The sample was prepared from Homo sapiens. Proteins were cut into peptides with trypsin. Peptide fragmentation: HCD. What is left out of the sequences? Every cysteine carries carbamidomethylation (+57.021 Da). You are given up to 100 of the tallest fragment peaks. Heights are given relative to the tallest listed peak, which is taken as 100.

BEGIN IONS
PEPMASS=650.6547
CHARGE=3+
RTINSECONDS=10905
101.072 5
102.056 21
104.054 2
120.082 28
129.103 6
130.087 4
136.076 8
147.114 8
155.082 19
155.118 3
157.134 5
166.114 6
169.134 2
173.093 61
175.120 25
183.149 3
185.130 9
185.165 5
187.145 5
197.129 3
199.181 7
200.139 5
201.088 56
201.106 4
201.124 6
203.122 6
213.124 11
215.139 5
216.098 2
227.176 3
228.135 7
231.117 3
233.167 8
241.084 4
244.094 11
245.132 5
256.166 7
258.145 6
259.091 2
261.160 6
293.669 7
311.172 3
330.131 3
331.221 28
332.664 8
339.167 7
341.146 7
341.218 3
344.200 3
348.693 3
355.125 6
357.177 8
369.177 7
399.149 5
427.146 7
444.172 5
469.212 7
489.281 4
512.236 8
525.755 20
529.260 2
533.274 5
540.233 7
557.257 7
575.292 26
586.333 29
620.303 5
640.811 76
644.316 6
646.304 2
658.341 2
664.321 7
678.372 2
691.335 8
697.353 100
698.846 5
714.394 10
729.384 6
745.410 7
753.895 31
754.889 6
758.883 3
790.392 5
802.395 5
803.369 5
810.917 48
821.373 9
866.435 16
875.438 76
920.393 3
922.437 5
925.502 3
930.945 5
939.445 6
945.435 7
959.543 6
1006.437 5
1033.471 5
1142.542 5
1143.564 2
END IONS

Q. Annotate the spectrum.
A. 175.120 = y1, 331.221 = y2, 166.114 = y2^2, 664.321 = y5, 332.664 = y5^2, 469.212 = y8^2, 525.755 = y9^2, 575.292 = y10^2, 640.811 = y11^2, 697.353 = y12^2, 753.895 = y13^2, 810.917 = y14^2, 875.438 = y15^2, 201.088 = b2, 330.131 = b3, 444.172 = b4, 557.257 = b5, 646.304 = y5-H2O, 920.393 = y8-NH3, 1033.471 = y9-NH3, 802.395 = y14-NH3^2, 866.435 = y15-H2O^2, 930.945 = y16-H2O^2, 427.146 = b4-NH3, 540.233 = b5-NH3, 173.093 = a2, 199.181 = internal-LL-CO, 200.139 = internal-NL-CO, 203.122 = internal-MV-CO, 216.098 = internal-EN-CO, 227.176 = internal-LL, 228.135 = internal-NL, 231.117 = internal-MV, 241.084 = internal-EE-H2O, 244.094 = internal-EN, 245.132 = internal-LM, 259.091 = internal-EE, 339.167 = internal-ENL-H2O, 341.218 = internal-NLL, 344.200 = internal-LMV, 357.177 = internal-ENL, 102.056 = E immonium, 104.054 = M immonium

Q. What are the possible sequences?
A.
- AEENLLMVLGTDMSDRR, secure, 99%